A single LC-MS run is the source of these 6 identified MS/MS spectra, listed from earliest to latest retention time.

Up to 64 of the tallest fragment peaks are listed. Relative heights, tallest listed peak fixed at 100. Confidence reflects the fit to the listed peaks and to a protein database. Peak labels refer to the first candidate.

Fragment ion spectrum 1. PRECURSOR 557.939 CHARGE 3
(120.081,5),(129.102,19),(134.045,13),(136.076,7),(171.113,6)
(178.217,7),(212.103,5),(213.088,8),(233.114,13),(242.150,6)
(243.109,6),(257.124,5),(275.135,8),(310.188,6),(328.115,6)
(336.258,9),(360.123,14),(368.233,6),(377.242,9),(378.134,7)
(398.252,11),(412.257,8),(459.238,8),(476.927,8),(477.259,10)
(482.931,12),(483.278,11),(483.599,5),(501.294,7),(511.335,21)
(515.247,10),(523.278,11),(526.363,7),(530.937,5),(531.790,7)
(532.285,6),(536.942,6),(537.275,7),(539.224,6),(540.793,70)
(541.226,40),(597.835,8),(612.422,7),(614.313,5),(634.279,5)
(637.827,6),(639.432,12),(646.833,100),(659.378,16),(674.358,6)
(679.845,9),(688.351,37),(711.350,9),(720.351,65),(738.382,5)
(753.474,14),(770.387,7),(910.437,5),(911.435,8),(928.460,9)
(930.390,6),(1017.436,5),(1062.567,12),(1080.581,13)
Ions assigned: 134.045 y1 +D | 233.114 y2 +V | 398.252 b3 +RQI | 511.335 b4 +L | 639.432 b5 +K | 753.474 b6 +N | 377.242 b6++ | 483.278 b8++ +PD | 1080.581 b9 +D | 540.793 b9++ | 646.833 b11++ +PD | 720.351 b12++ +M(+15.99) | 368.233 b6-H2O++ | 1062.567 b9-H2O | 531.790 b9-H2O++ | 532.285 b9-NH3++ | 637.827 b11-H2O++ | 711.350 b12-H2O++ | 212.103 internal NP | 213.088 internal PD | 242.150 internal QI | 328.115 internal PDD | 360.123 internal PDM(+15.99)
Top hit: RQILKNPDDPDM(+15.99)VD [very high, 99%]
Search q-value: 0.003 | Order taken from the database: R1-I3, P7-D8, P10-D11

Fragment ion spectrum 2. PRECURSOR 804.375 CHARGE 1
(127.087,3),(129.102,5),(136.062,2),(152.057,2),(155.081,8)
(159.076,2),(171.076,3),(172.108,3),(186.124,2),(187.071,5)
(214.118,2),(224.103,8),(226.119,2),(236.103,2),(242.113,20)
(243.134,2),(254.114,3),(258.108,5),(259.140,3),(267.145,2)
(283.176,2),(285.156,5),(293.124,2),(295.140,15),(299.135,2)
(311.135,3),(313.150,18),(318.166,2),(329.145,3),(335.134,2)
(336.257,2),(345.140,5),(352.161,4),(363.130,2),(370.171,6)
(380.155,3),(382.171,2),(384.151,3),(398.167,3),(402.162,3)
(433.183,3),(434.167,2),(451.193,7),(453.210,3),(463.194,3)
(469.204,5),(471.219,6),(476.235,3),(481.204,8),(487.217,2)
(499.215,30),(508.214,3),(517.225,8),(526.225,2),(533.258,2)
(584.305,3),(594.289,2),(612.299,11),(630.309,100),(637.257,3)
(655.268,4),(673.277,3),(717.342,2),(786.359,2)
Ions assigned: 318.166 y3 +GEL | 476.235 y5 +SA | 533.258 y6 +G | 630.309 y7 +P | 717.342 y8 +S | 329.145 b4 | 487.217 b6 +SA | 673.277 b8 +GE | 243.134 y2-H2O | 612.299 y7-H2O | 311.135 b4-H2O | 398.167 b5-H2O | 469.204 b6-H2O | 526.225 b7-H2O | 655.268 b8-H2O | 786.359 p-H2O | 224.103 internal SPG-H2O | 242.113 internal SPG | 258.108 internal AGE | 313.150 internal PGSA | 345.140 internal SAGE | 370.171 internal PGSAG | 499.215 internal PGSAGE
Top hit: SSPGSAGEL [very high, 99%]
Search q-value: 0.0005 | Order taken from the database: S5-A6, G7-E8

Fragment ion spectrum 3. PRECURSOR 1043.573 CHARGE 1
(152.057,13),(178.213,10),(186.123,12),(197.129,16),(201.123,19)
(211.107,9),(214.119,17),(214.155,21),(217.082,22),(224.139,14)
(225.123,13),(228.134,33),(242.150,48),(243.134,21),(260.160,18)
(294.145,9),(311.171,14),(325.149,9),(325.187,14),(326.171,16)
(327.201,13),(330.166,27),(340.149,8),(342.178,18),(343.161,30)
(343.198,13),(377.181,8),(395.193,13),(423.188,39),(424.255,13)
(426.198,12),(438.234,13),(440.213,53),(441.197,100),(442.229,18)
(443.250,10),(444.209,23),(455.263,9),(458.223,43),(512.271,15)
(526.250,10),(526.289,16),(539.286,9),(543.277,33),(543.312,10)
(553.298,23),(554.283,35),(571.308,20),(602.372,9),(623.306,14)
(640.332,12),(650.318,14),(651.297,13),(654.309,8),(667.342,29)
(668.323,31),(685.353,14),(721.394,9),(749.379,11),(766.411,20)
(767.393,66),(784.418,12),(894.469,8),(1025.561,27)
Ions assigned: 260.160 y2 +QL | 242.150 b2 +QL | 343.198 b3 +T | 458.223 b4 +D | 571.308 b5 +L | 685.353 b6 +N | 784.418 b7 +V | 455.263 y4-H2O | 440.213 b4-H2O | 441.197 b4-NH3 | 553.298 b5-H2O | 554.283 b5-NH3 | 667.342 b6-H2O | 668.323 b6-NH3 | 766.411 b7-H2O | 767.393 b7-NH3 | 894.469 b8-H2O | 214.155 a2 | 543.312 a5 | 1025.561 p-H2O | 186.123 internal NV-CO | 214.119 internal NV | 217.082 internal TD | 228.134 internal LN | 327.201 internal LNV | 330.166 internal LTD | 342.178 internal NVQ | 343.161 internal DLN | 442.229 internal DLNV | 443.250 internal LTDL | 444.209 internal TDLN
Top hit: QLTDLNVQL [very high, 99%]
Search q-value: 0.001 | Order taken from the database: Q1-L2, Q8-L9

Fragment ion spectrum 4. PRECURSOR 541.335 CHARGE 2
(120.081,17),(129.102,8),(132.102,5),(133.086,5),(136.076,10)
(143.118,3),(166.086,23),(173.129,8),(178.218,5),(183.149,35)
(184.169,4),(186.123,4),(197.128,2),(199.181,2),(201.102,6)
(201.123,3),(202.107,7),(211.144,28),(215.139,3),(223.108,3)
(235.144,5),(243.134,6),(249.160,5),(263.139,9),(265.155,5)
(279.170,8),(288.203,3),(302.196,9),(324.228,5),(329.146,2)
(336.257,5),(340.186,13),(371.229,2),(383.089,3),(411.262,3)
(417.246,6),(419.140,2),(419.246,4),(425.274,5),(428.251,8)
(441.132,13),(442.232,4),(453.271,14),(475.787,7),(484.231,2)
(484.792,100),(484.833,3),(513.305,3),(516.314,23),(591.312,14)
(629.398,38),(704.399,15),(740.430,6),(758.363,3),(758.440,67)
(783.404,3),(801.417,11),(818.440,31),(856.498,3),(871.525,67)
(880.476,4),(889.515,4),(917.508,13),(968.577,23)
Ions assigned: 132.102 y1 +I | 288.203 y2 +R | 417.246 y3 +E | 516.314 y4 +V | 629.398 y5 +I | 758.440 y6 +E | 871.525 y7 +L | 968.577 y8 +P | 484.792 y8++ | 211.144 b2 +LP | 324.228 b3 +L | 453.271 b4 +E | 475.787 b8++ | 740.430 y6-H2O | 183.149 a2 | 425.274 a4 | 215.139 internal LE-CO | 243.134 internal LE | 340.186 internal PLE
Top hit: LPLEIVERI [very high, 99%]
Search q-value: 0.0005 | Order taken from the database: none

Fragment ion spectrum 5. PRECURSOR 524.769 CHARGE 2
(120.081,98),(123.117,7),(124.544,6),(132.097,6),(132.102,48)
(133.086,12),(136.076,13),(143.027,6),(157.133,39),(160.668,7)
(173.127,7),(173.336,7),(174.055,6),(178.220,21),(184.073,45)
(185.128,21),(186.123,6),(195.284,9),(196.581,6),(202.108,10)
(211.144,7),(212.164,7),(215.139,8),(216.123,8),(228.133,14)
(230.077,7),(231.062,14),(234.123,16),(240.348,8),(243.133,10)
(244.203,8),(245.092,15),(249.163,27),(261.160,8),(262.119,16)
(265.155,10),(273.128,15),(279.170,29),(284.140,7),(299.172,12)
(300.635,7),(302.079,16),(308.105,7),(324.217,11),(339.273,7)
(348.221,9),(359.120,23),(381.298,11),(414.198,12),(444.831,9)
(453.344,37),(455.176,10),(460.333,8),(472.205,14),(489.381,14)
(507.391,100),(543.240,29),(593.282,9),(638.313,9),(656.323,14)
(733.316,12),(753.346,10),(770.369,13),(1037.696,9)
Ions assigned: 132.102 y1 +L | 279.170 y2 +F | 185.128 b2 +AL | 299.172 b3 +N | 414.198 b4 +D | 543.240 b5 +E | 656.323 b6 +I | 770.369 b7 +N | 261.160 y2-H2O | 638.313 b6-H2O | 753.346 b7-NH3 | 157.133 a2 | 359.120 internal NDE | 472.205 internal LNDE | 120.081 immonium F
Top hit: ALNDEINFL [very high, 99%]
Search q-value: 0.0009 | Order taken from the database: A1-L2

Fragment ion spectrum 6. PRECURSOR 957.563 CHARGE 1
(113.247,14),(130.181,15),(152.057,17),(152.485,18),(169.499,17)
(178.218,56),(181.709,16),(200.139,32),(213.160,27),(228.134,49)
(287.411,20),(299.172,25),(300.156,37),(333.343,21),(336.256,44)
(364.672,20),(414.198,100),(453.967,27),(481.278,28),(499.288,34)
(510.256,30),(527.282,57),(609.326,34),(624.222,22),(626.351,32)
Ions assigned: 228.134 b2 +NL | 299.172 b3 +A | 414.198 b4 +D | 527.282 b5 +L | 626.351 b6 +V | 510.256 b5-NH3 | 609.326 b6-NH3 | 200.139 a2 | 499.288 a5 | 213.160 internal LV | 300.156 internal LAD
Top hit: NLADLVISI [very high, 98%]
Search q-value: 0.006 | Order taken from the database: N1-L2, I7-I9

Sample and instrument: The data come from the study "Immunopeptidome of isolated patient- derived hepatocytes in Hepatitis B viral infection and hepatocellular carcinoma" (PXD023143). This one is from Homo sapiens. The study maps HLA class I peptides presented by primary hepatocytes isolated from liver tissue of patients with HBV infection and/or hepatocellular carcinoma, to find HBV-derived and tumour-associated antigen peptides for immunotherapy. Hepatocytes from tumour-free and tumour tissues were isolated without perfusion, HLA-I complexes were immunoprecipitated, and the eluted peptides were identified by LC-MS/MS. Sample details: extract: HLA-I bound peptides (immunoprecipitation). Measurement was carried out with no protease digestion. Instrument = Orbitrap Fusion Lumos; fragmentation = HCD.